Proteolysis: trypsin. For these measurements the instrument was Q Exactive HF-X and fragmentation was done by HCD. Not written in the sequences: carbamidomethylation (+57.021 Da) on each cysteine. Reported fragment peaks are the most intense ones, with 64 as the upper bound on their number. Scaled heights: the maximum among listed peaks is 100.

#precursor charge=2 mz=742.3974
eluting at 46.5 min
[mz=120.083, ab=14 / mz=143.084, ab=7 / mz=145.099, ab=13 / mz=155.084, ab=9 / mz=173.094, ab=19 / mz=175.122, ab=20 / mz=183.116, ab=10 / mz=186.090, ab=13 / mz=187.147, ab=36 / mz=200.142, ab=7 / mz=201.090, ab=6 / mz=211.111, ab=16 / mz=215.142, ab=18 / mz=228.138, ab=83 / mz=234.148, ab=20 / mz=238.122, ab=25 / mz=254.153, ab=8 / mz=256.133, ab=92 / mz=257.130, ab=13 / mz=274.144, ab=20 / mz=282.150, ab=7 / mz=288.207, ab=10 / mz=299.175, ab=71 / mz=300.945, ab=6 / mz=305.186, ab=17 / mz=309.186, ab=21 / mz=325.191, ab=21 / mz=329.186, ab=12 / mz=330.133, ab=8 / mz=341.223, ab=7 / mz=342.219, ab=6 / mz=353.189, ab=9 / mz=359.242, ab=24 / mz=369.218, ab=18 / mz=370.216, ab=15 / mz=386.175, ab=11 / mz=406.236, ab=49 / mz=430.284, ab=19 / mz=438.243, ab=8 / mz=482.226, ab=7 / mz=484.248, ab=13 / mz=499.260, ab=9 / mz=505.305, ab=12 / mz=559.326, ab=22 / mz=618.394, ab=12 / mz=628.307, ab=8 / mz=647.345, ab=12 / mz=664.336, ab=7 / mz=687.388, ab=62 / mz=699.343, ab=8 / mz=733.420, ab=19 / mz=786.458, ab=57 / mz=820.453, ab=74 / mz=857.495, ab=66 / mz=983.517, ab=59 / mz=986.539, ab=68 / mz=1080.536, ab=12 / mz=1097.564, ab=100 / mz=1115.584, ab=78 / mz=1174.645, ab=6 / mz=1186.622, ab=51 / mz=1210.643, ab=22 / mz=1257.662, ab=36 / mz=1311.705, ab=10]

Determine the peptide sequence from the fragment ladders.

With m/z 742.3974 and charge 2+, the precursor has a neutral mass of 1482.780 Da.

We read the y series from the C-terminus, starting from water plus a proton (19.018):
y2 234.148: +215.130 = a gap that may be K + S (this step gives no order)
y3 305.186: +71.038 = A
y4 406.236: +101.050 = T
y5 505.305: +99.069 = V
y6 618.394: +113.089 = L/I
y7 733.420: +115.026 = D
y8 820.453: +87.033 = S
y9 983.517: +163.064 = Y
y10 1097.564: +114.047 = N
y11 1210.643: +113.079 = L/I
y12 1311.705: +101.062 = T
Delta (MH+ - last y): 172.08 = a gap that may be A + T (this step gives no order)

For the b series, read from the N-terminus and start from a proton (1.007):
b2 173.094: +172.087 = a gap that may be A + T (this step gives no order)
b3 274.144: +101.050 = T
b ion 664.336: +390.192 = a stretch of undetermined residues

These singly charged ions give only part of the sequence: [172.087]TLNYSDLVTA[215.130]. I and L are not distinguished.

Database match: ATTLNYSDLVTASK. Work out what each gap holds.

- AT: calculated 172.085, observed 172.087
- SK: calculated 215.127, observed 215.130
Calculated mass 1482.757 Da; observed 1482.780 Da.

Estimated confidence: 0.99
Assigned peaks: 145.099 [a(2)]; 155.084 [b(2)-H2O]; 173.094 [b(2)]; 234.148 [y(2)]; 256.133 [b(3)-H2O]; 274.144 [b(3)]; 305.186 [y(3)]; 329.186 [internal TLN]; 369.218 [b(4)-H2O]; 406.236 [y(4)]; 484.248 [b(5)-NH3]; 505.305 [y(5)]; 618.394 [y(6)]; 647.345 [y(12)-H2O^2+]; 664.336 [b(6)]; 733.420 [y(7)]; 820.453 [y(8)]; 983.517 [y(9)]; 1080.536 [y(10)-NH3]; 1097.564 [y(10)]; 1210.643 [y(11)]; 1311.705 [y(12)]
Probably co-isolated: LNAAEEAVQEAAIR, 2+, precursor 742.90. Ions: 175.122 [y(1)]; 228.138 [b(2)]; 288.207 [y(2)]; 299.175 [b(3)]; 370.216 [b(4)]; 430.284 [y(4)]; 499.260 [b(5)]; 559.326 [y(5)]; 628.307 [b(6)]; 687.388 [y(6)]; 699.343 [b(7)]; 786.458 [y(7)]; 857.495 [y(8)]; 986.539 [y(9)]; 1115.584 [y(10)]; 1186.622 [y(11)]; 1257.662 [y(12)]